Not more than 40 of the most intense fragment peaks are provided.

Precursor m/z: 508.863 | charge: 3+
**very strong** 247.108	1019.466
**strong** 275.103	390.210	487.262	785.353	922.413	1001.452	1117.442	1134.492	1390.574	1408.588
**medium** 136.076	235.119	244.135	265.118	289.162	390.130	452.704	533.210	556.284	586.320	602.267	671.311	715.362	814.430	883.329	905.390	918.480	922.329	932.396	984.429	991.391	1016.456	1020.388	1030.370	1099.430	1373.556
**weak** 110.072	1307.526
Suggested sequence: EYDPHNDS[Phospho]PTNR
How sure: secure, 99%
Mods: phosphorylation on S8; Molecular formula: C59H86N19O27P; Matched intensity: 59%; Protein's organism: Exaiptasia diaphana; Observed mass: 1523.567 Da; Peptide ends: one end was not made by the enzyme; Residues whose order the peaks leave open: E1-D3, N6-S8, N11-R12
Fragment annotation: y2 at 289.16 | y3 at 390.21 | y4 at 487.26 | y4^2+ at 244.14 | y7 at 883.33 | y8 at 1020.39 | y9 at 1117.44 | y5-H3PO4 at 556.28 | y6-H3PO4 at 671.31 | y7-H3PO4 at 785.35 | y8-H3PO4 at 922.41 | y9-H3PO4 at 1019.47 | y9-H2O at 1099.43 | y10-H3PO4 at 1134.49 | b2-H2O at 275.10 | b3-H2O at 390.13 | a2 at 265.12 | int PH at 235.12 | H immonium at 110.07 | Y immonium at 136.08

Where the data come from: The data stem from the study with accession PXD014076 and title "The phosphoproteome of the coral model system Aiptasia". Biological source: Exaiptasia diaphana. Experimental condition: material: whole anemones; extract: TiO2 phosphopeptide enrichment after high pH fractionation. The proteins were cleaved with trypsin. The peak lists were processed by MaxQuant, which moves fragments of known charge to their 1+ m/z.